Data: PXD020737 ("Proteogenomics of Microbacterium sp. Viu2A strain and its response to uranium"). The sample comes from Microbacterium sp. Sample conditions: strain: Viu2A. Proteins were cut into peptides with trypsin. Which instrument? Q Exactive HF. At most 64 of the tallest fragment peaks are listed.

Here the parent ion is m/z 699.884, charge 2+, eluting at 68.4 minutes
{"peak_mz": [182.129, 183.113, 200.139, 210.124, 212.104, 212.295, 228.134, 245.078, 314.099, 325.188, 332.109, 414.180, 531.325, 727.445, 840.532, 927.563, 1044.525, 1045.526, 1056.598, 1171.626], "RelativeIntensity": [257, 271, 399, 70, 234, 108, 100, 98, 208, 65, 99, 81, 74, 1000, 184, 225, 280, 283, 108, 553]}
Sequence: QVDESLPVVVTGR (near certain, 99%)
Chemical formula: C60H103N17O21
Theoretical neutral mass: 1397.7514 Da
Share of listed intensity explained: 66%
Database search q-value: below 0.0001
Precursor neutral mass: 1397.753 Da
Peak annotations:
531.33 y_5
727.45 y_7
840.53 y_8
927.56 y_9
1056.60 y_10
1171.63 y_11
228.13 b_2
210.12 b_2-H2O
200.14 a_2
245.08 internal-DE
314.10 internal-DES-H2O
332.11 internal-DES